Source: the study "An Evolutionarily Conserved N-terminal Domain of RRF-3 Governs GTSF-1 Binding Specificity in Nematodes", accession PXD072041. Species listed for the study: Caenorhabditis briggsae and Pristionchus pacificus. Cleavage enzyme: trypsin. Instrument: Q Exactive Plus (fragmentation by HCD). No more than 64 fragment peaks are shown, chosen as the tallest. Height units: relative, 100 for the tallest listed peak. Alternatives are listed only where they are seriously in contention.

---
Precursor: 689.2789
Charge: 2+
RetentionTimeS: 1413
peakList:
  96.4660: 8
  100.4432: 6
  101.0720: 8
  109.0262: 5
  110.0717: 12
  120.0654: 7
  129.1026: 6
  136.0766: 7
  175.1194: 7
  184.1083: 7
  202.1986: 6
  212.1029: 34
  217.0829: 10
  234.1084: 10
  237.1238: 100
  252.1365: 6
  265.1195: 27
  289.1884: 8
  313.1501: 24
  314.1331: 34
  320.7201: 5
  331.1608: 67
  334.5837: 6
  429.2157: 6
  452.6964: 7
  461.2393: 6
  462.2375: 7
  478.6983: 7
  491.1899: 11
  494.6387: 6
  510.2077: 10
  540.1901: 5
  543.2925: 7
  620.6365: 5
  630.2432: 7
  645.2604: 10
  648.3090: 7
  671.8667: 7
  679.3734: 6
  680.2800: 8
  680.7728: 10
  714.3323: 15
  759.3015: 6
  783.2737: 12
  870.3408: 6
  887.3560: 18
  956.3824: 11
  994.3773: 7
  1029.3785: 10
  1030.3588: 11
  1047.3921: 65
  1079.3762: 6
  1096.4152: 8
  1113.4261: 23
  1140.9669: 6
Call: TYGDAHNQC[Carbamidomethyl]PNT (prob. 0.99)
Calculated mass: 1376.5415 Da | Share of listed intensity explained: 73% | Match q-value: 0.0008 | Protein's organism: Pristionchus pacificus | Order not shown by the fragments: T1-Y2, G3-A5
Fragment annotation: {"101.0720": "immonium Q", "110.0717": "immonium H", "120.0654": "y1", "136.0766": "immonium Y", "184.1083": "int PN-CO", "212.1029": "int PN", "217.0829": "y2-NH3", "234.1084": "y2", "237.1238": "a2", "265.1195": "b2", "313.1501": "y3-H2O", "314.1331": "y3-NH3", "331.1608": "y3", "491.1899": "y4", "630.2432": "y11-NH3^2", "645.2604": "b6", "680.2800": "p-H2O^2", "680.7728": "p-NH3^2", "759.3015": "b7", "870.3408": "y7", "887.3560": "b8", "1029.3785": "b9-H2O", "1030.3588": "b9-NH3", "1047.3921": "b9", "1096.4152": "y10-NH3", "1113.4261": "y10"}